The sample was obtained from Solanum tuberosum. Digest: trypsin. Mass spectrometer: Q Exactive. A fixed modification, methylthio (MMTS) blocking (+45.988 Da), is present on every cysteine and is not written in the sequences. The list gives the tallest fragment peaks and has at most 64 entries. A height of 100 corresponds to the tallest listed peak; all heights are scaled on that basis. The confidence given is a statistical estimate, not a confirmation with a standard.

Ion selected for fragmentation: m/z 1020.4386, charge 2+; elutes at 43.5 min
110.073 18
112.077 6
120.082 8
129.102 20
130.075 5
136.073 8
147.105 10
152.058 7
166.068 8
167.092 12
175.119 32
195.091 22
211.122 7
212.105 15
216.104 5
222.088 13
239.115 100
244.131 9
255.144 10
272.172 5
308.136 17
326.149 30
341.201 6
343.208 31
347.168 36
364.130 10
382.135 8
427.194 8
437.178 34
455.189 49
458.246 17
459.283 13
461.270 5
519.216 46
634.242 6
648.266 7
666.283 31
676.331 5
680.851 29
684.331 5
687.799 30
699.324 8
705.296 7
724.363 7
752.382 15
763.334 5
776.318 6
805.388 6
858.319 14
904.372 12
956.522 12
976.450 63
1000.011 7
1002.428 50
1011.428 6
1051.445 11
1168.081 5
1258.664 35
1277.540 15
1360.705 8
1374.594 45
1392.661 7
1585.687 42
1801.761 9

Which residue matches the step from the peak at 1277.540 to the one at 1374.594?
A gap of 97.054 fits proline (P), residue mass 97.053.

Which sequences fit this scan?
THSEPNPPEFGAAADGDGDR
Confidence: 99%

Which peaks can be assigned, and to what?
110.073 -> imm H; 120.082 -> imm F; 175.119 -> y1; 211.122 -> a2; 239.115 -> b2; 308.136 -> b3-H2O; 326.149 -> b3; 347.168 -> y3; 427.194 -> a4; 437.178 -> b4-H2O; 455.189 -> b4; 519.216 -> y5; 634.242 -> y6; 666.283 -> b6; 687.799 -> y14++; 763.334 -> b7; 776.318 -> y8; 904.372 -> y10; 1011.428 -> prec-H2O++; 1051.445 -> y11; 1277.540 -> y13; 1374.594 -> y14; 1585.687 -> y16; 1801.761 -> y18

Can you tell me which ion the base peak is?
Ion: b2. m/z: 239.115. Corresponds to the first 2 residues (TH), charge 1+.